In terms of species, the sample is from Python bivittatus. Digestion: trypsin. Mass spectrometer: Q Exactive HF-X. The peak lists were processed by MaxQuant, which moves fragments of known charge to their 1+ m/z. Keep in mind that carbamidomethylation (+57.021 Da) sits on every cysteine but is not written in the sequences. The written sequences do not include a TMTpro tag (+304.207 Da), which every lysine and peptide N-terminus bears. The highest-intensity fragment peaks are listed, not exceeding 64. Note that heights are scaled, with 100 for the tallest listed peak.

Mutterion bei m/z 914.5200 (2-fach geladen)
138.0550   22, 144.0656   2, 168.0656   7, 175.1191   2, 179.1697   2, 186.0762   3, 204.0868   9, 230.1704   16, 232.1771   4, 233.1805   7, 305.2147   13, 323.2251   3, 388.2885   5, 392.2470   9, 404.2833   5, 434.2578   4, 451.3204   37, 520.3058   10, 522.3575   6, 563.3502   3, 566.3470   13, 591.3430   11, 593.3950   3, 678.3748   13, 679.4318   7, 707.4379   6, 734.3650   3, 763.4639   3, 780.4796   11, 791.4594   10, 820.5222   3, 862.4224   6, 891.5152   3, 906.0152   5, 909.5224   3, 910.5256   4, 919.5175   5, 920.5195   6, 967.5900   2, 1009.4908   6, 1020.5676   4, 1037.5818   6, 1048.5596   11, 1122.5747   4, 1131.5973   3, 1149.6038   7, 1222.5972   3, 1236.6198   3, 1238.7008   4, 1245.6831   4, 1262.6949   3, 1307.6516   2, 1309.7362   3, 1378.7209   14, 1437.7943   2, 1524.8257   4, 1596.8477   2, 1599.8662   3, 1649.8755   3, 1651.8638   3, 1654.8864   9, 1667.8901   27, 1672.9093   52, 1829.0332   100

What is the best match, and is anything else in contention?
SQASLQETIDK
Match probability: 0.99

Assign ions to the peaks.
305.2147 = whole tag | 392.2470 = b1 | 451.3204 = y1 | 520.3058 = b2 | 563.3502 = a3 | 566.3470 = y2 | 591.3430 = b3 | 678.3748 = b4 | 679.4318 = y3 | 763.4639 = a5 | 780.4796 = y4 | 791.4594 = b5 | 891.5152 = y5-H2O | 906.0152 = precursor-NH3++ | 909.5224 = y5 | 919.5175 = b6 | 1020.5676 = a7 | 1037.5818 = y6 | 1048.5596 = b7 | 1131.5973 = b8-H2O | 1149.6038 = b8 | 1262.6949 = b9

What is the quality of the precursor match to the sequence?
theoretical_mz=914.5190; error=+1.1 ppm.

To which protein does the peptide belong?
Coiled-coil domain-containing protein 69 (CCDC69, A0A9F2WE44), residues 142 to 152.